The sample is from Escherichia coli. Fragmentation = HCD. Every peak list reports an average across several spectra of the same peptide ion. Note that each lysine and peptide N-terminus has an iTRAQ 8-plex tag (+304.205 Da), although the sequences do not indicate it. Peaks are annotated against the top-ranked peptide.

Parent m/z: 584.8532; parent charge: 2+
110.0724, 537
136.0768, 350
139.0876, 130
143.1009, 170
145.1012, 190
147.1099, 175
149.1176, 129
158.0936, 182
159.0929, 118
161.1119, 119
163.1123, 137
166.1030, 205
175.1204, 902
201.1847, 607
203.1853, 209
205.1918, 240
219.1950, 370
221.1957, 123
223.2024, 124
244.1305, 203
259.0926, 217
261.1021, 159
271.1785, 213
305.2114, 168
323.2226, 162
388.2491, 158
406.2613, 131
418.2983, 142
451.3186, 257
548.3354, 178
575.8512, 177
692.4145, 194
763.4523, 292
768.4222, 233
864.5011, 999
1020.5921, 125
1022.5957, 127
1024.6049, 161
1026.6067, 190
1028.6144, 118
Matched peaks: 175.1204 = y1 +R; 692.4145 = y6; 763.4523 = y7 +A; 406.2613 = b1 +T; 548.3354 = b3 +AA; 768.4222 = b5 +YG; 158.0936 = y1-NH3; 271.1785 = y2-NH3; 575.8512 = prec-H2O²⁺; 136.0768 = Imm-Y; 305.2114 = tag ion
Leading candidate: TAAYGLLR
Confidence: 99%
Calculated monoisotopic mass: 1167.6919 Da
Bonds covered: 5 of 7
From protein: NADH-quinone oxidoreductase subunit M (nuoM, P0AFE8)
Protein positions: 266-273